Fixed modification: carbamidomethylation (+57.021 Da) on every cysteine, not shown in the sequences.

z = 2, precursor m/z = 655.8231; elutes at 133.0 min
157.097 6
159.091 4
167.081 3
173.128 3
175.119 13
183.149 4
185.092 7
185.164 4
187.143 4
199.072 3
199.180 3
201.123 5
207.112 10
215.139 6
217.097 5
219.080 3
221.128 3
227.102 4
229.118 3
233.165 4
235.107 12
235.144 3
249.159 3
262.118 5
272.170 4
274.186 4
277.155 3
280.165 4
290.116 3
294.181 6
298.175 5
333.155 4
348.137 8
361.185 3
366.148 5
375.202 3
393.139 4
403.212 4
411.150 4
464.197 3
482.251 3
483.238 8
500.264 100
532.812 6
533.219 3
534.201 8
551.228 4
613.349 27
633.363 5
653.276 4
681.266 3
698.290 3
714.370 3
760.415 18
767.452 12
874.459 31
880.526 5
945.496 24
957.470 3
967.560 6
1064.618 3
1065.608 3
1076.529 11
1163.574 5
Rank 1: FSMANFIPPMR - almost certain
PTMs: none
Chemical formula: C60H91N15O14S2
Monoisotopic mass: 1309.6311 Da
Precursor mass error: +0.4 ppm
Bond coverage: 9 of 10
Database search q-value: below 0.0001
Residues the ladder does not order: P9-M10
Peak assignments:
500.264 → y4
874.459 → y7
613.349 → y5
945.496 → y8
760.415 → y6
175.119 → y1
235.107 → b2
1076.529 → y9
207.112 → a2
348.137 → b3-H2O
483.238 → y4-NH3
534.201 → b5-NH3
262.118 → internal-NF
217.097 → b2-H2O
1163.574 → y10
366.148 → b3
403.212 → y3
551.228 → b5
333.155 → internal-ANF
375.202 → internal-NFI
698.290 → b6
681.266 → b6-NH3
219.080 → internal-SM
533.219 → b5-H2O
464.197 → internal-MANF
290.116 → internal-SMA
482.251 → y4-H2O

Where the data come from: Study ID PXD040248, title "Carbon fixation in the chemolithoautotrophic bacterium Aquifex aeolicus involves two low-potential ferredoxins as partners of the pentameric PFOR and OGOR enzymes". The analysed material came from Aquifex aeolicus. Recorded for this sample: strain: VF5; material: cells; medium: SME mineral medium with thiosulfate under H2/CO2; time: late exponential phase; extract: total protein extract (5% SDS), S-Trap digestion. The enzyme used for digestion was trypsin. How were the spectra acquired? On Q Exactive, using HCD.